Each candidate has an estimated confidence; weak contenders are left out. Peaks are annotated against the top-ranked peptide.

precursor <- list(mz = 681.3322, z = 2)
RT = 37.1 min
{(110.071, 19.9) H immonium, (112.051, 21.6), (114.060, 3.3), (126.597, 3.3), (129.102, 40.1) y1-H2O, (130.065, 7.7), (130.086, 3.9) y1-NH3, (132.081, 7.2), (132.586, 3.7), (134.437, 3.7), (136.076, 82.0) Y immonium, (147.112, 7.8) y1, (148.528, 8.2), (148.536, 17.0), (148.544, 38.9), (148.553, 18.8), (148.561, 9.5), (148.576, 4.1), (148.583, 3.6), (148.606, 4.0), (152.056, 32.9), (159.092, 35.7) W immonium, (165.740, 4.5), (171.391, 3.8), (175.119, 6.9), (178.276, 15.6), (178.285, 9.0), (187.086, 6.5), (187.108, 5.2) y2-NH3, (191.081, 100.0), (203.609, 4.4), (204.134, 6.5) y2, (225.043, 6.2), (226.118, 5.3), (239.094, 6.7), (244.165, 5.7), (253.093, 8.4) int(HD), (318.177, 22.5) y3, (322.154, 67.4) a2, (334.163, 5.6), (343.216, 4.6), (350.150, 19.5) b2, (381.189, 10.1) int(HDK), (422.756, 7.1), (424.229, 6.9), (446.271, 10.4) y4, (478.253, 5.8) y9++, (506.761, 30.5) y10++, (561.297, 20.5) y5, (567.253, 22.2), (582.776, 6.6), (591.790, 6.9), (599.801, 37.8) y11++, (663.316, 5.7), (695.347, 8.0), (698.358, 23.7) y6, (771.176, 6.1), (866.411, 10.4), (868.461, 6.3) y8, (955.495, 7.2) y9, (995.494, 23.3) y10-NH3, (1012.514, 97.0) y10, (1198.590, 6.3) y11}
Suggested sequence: YWGSGLHDKNGK [0.99]
Mods: none | Mass error: -1.9 ppm | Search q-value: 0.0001 | Source protein: Serine/threonine-protein kinase VRK1 (Vrk1, Q80X41) | Protein positions: 113-124 | Organism: Mus musculus | Order not shown by the fragments: G5-L6

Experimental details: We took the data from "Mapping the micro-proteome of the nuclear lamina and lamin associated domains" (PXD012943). Species of origin: Mus musculus. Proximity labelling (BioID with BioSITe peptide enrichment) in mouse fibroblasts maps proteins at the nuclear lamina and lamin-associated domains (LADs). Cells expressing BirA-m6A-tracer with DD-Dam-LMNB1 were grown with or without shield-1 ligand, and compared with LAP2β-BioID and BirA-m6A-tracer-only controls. For digestion, trypsin was used. For these measurements the instrument was LTQ Orbitrap and fragmentation was done by HCD.